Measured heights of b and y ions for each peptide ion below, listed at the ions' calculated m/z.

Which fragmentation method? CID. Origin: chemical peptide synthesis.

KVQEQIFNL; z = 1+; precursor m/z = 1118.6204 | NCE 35
[356.229,30] = b3
[393.213,12] = y3
[485.272,115] = b4
[506.297,10] = y4
[613.330,118] = b5
[634.356,25] = y5
[726.414,768] = b6
[763.398,21] = y6
[873.483,999] = b7
[891.457,78] = y7
[987.526,939] = b8
[990.525,48] = y8

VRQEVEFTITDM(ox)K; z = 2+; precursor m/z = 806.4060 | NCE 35
[256.177,14] = b2
[294.148,323] = y2
[371.198,7] = b6^2
[384.235,436] = b3
[409.175,58] = y3
[436.215,10] = y7^2
[495.256,18] = b8^2
[500.736,15] = y8^2
[510.223,170] = y4
[513.278,111] = b4
[550.271,10] = y9^2
[602.322,38] = b10^2
[612.346,142] = b5
[623.307,85] = y5
[659.836,73] = b11^2
[724.355,132] = y6
[733.353,62] = b12^2
[741.389,291] = b6
[756.872,37] = y12^2
[871.423,144] = y7
[888.457,177] = b7
[989.505,157] = b8
[1000.466,78] = y8
[1099.534,67] = y9
[1102.589,416] = b9
[1203.637,157] = b10
[1228.577,15] = y10
[1318.664,999] = b11
[1356.635,38] = y11
[1465.699,97] = b12

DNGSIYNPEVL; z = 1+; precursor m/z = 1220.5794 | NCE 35
[457.266,88] = y4
[487.215,20] = b5
[571.309,134] = y5
[650.278,21] = b6
[734.372,79] = y6
[764.321,275] = b7
[847.456,31] = y7
[861.374,13] = b8
[934.488,8] = y8
[990.416,150] = b9
[991.509,65] = y9
[1089.485,999] = b10
[1105.552,17] = y10

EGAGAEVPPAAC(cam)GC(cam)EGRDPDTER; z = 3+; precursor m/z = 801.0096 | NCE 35
[258.108,4] = b3
[260.622,1] = y4^2
[304.162,1] = y2
[309.148,2] = y5^2
[315.130,2] = b4
[386.167,11] = b5
[405.209,14] = y3
[473.223,4] = y8^2
[515.210,21] = b6
[520.236,3] = y4
[537.744,3] = y9^2
[614.278,111] = b7
[617.289,44] = y5
[646.270,4] = y11^2
[711.331,13] = b8
[726.286,21] = y12^2
[732.316,5] = y6
[761.804,11] = y13^2
[835.357,3] = b17^2
[845.849,25] = y15^2
[879.421,1] = b10
[892.870,21] = b18^2
[894.375,999] = y16^2
[941.396,2] = b19^2
[943.910,202] = y17^2
[950.458,3] = b11
[998.910,15] = b20^2
[1008.431,135] = y18^2
[1043.949,28] = y19^2
[1072.460,47] = y20^2
[1074.481,3] = y9
[1110.488,4] = b12
[1113.955,4] = b22^2
[1136.490,4] = y22^2
[1167.510,1] = b13
[1234.512,1] = y10
[1291.533,1] = y11

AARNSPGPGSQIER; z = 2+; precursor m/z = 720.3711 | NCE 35
[299.183,125] = b3
[304.162,37] = y2
[376.196,5] = b8^2
[393.709,22] = y7^2
[404.707,13] = b9^2
[413.226,136] = b4
[417.246,54] = y3
[422.220,15] = y8^2
[448.223,39] = b10^2
[470.746,65] = y9^2
[500.258,254] = b5
[512.252,35] = b11^2
[514.262,18] = y10^2
[545.304,58] = y4
[568.794,32] = b12^2
[571.283,10] = y11^2
[597.310,38] = b6
[632.336,108] = y5
[633.315,39] = b13^2
[649.334,155] = y12^2
[654.332,203] = b7
[684.853,53] = y13^2
[689.358,112] = y6
[751.385,29] = b8
[786.410,204] = y7
[808.406,85] = b9
[843.432,147] = y8
[895.438,78] = b10
[940.485,999] = y9
[1023.497,174] = b11
[1027.517,340] = y10
[1136.581,114] = b12
[1141.560,354] = y11
[1265.623,652] = b13

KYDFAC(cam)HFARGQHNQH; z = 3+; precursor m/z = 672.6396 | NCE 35
[268.122,7] = y4^2
[284.135,8] = y2
[292.166,21] = b2
[313.153,2] = b5^2
[393.168,5] = b6^2
[398.178,30] = y3
[407.193,70] = b3
[438.713,8] = y7^2
[461.697,4] = b7^2
[474.231,15] = y8^2
[535.232,60] = b8^2
[535.237,60] = y4
[547.766,34] = y9^2
[554.261,5] = b4
[616.295,28] = y10^2
[625.298,45] = b5
[648.801,39] = b10^2
[663.296,295] = y5
[677.311,2] = b11^2
[696.310,91] = y11^2
[720.317,29] = y6
[741.341,73] = b12^2
[785.329,43] = b6
[805.363,197] = y13^2
[809.870,122] = b13^2
[862.877,588] = y14^2
[866.892,249] = b14^2
[922.388,294] = b7
[930.921,730] = b15^2
[944.408,999] = y15^2
[947.455,26] = y8
[1069.456,11] = b8
[1094.524,13] = y9
[1140.493,2] = b9
[1231.583,1] = y10
[1296.594,1] = b10
[1353.616,7] = b11
[1481.674,5] = b12

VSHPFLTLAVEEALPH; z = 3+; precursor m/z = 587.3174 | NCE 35
[187.108,3] = b2
[211.113,4] = b4^2
[219.129,1] = y4^2
[253.130,312] = y2
[283.650,3] = y5^2
[324.167,9] = b3
[341.190,4] = b6^2
[348.172,40] = y6^2
[366.214,308] = y3
[391.713,2] = b7^2
[397.706,106] = y7^2
[433.224,36] = y8^2
[437.251,238] = y4
[448.255,60] = b8^2
[483.774,319] = b9^2
[489.766,39] = y9^2
[533.308,544] = b10^2
[540.290,17] = y10^2
[566.293,331] = y5
[568.288,15] = b5
[597.830,100] = b11^2
[662.351,386] = b12^2
[670.366,1] = y12^2
[681.372,26] = b6
[695.336,389] = y6
[697.869,999] = b13^2
[718.893,22] = y13^2
[754.411,786] = b14^2
[782.420,25] = b7
[787.422,3] = y14^2
[794.404,149] = y7
[802.938,9] = b15^2
[830.938,1] = y15^2
[865.441,52] = y8
[895.504,43] = b8
[966.541,172] = b9
[978.525,4] = y9
[1065.609,83] = b10
[1079.573,1] = y10
[1192.657,4] = y11
[1194.652,9] = b11
[1323.694,1] = b12
[1394.731,4] = b13

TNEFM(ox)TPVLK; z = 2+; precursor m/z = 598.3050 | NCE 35
[216.098,314] = b2
[260.197,110] = y2
[279.186,2] = y5^2
[345.140,373] = b3
[359.265,21] = y3
[426.238,29] = y7^2
[456.318,509] = y4
[490.760,53] = y8^2
[492.209,133] = b4
[547.781,149] = y9^2
[557.366,545] = y5
[639.244,108] = b5
[704.401,645] = y6
[740.292,113] = b6
[837.345,7] = b7
[851.470,999] = y7
[936.413,81] = b8
[980.512,873] = y8
[1049.497,288] = b9
[1094.555,8] = y9

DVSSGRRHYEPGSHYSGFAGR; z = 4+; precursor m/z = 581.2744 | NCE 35
[175.119,16] = y1
[215.103,13] = b2
[225.627,5] = y4^2
[232.140,11] = y2
[253.468,2] = b7^3
[254.137,1] = y5^2
[298.812,2] = y8^3
[299.155,2] = b8^3
[302.135,5] = b3
[303.178,34] = y3
[353.509,3] = b9^3
[379.181,69] = y11^3
[379.185,69] = y7^2
[379.699,69] = b7^2
[389.167,1] = b4
[422.195,1] = y12^3
[446.188,12] = b5
[447.714,33] = y8^2
[447.881,33] = b12^3
[448.228,21] = b8^2
[450.246,61] = y4
[476.892,12] = b13^3
[491.230,21] = y9^2
[507.267,411] = y5
[522.578,419] = b14^3
[529.760,41] = b9^2
[568.268,336] = y11^2
[574.269,119] = y15^3
[594.281,805] = b10^2
[594.299,805] = y6
[602.289,27] = b6
[605.943,262] = b16^3
[624.951,95] = b17^3
[626.303,23] = y16^3
[632.789,15] = y12^2
[642.808,21] = b11^2
[645.310,20] = y17^3
[671.318,92] = b12^2
[674.321,32] = y18^3
[697.652,101] = b19^3
[703.332,72] = y19^3
[714.834,386] = b13^2
[736.354,13] = y20^3
[757.363,235] = y7
[758.390,137] = b7
[783.364,999] = b14^2
[894.422,4] = y8
[895.449,2] = b8
[908.411,3] = b16^2
[936.922,11] = b17^2
[981.454,1] = y9
[1010.456,3] = b18^2
[1045.975,1] = b19^2
[1058.513,1] = b9
[1135.528,2] = y11
[1187.555,2] = b10
[1264.571,1] = y12
[1427.634,1] = y13

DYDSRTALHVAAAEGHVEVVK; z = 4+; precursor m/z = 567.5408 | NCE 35
[173.128,12] = y3^2
[237.478,34] = y6^3
[246.181,67] = y2
[256.485,3] = y7^3
[279.098,45] = b2
[287.184,3] = y5^2
[299.499,3] = y8^3
[323.178,3] = y9^3
[345.250,93] = y3
[355.713,131] = y6^2
[369.656,34] = b6^2
[370.536,8] = y11^3
[384.224,783] = y7^2
[394.124,37] = b3
[403.559,4] = y12^3
[405.175,19] = b7^2
[410.535,6] = b11^3
[434.214,12] = b12^3
[448.745,42] = y8^2
[449.246,526] = y13^3
[461.717,38] = b8^2
[474.292,195] = y4
[481.157,19] = b4
[484.264,189] = y9^2
[486.940,79] = y14^3
[510.619,29] = y15^3
[519.783,369] = y10^2
[519.915,369] = b15^3
[530.246,857] = b9^2
[555.301,999] = y11^2
[573.361,191] = y5
[579.781,465] = b10^2
[596.336,36] = y17^3
[598.624,144] = b17^3
[615.299,336] = b11^2
[625.346,281] = y18^3
[637.258,46] = b5
[650.818,293] = b12^2
[673.365,242] = y13^2
[674.661,755] = b19^3
[686.336,262] = b13^2
[710.420,103] = y6
[729.907,46] = y14^2
[738.305,90] = b6
[750.857,681] = b14^2
[765.425,73] = y15^2
[767.441,258] = y7
[779.368,327] = b15^2
[809.342,91] = b7
[815.949,18] = y16^2
[847.898,97] = b16^2
[896.484,69] = y8
[897.432,45] = b17^2
[922.427,540] = b8
[937.516,3] = y18^2
[961.953,85] = b18^2
[967.521,59] = y9
[1038.558,40] = y10
[1059.485,45] = b9
[1109.595,35] = y11
[1158.554,17] = b10
[1208.663,7] = y12
[1229.591,2] = b11
[1300.628,4] = b12
[1371.665,1] = b13

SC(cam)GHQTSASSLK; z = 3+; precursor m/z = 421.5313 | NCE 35
[147.113,18] = y1
[217.634,14] = y4^2
[248.070,136] = b2
[253.153,17] = y5^2
[285.608,12] = b5^2
[296.669,11] = y6^2
[336.132,13] = b6^2
[347.193,25] = y7^2
[347.229,25] = y3
[379.648,39] = b7^2
[411.222,12] = y8^2
[415.167,55] = b8^2
[434.261,56] = y4
[442.150,44] = b4
[458.683,6] = b9^2
[479.751,14] = y9^2
[505.298,127] = y5
[508.262,999] = y10^2
[558.741,7] = b11^2
[570.209,11] = b5
[592.330,97] = y6
[671.257,6] = b6
[693.378,27] = y7
[758.289,7] = b7
[821.436,13] = y8
[829.326,2] = b8
[1003.390,5] = b10

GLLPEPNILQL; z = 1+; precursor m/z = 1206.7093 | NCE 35
[373.245,5] = y3
[381.250,4] = b4
[486.329,15] = y4
[510.292,17] = b5
[600.372,17] = y5
[607.345,13] = b6
[697.424,273] = y6
[721.388,41] = b7
[826.467,11] = y7
[834.472,102] = b8
[923.520,544] = y8
[947.556,155] = b9
[1036.604,169] = y9
[1075.615,999] = b10
[1149.688,15] = y10

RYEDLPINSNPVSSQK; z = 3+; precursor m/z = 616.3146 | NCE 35
[225.111,10] = b3^2
[225.121,10] = y4^2
[275.171,13] = y2
[320.172,9] = b2
[323.182,175] = y6^2
[339.166,16] = b5^2
[362.203,126] = y3
[380.203,58] = y7^2
[387.693,790] = b6^2
[423.719,119] = y8^2
[444.235,404] = b7^2
[449.214,209] = b3
[449.235,209] = y4
[480.741,293] = y9^2
[501.256,219] = b8^2
[544.772,419] = b9^2
[548.304,63] = y5
[564.241,83] = b4
[585.809,595] = y11^2
[601.794,704] = b10^2
[642.351,55] = y12^2
[645.357,907] = y6
[650.320,37] = b11^2
[677.325,999] = b5
[699.854,362] = b12^2
[699.865,362] = y13^2
[743.370,225] = b13^2
[759.400,224] = y7
[764.386,27] = y14^2
[774.378,40] = b6
[786.886,67] = b14^2
[845.918,15] = y15^2
[846.432,225] = y8
[850.916,268] = b15^2
[887.462,320] = b7
[960.474,308] = y9
[1001.505,115] = b8
[1073.559,24] = y10
[1088.537,48] = b9
[1170.611,9] = y11
[1202.580,68] = b10
[1398.701,7] = b12
[1398.722,7] = y13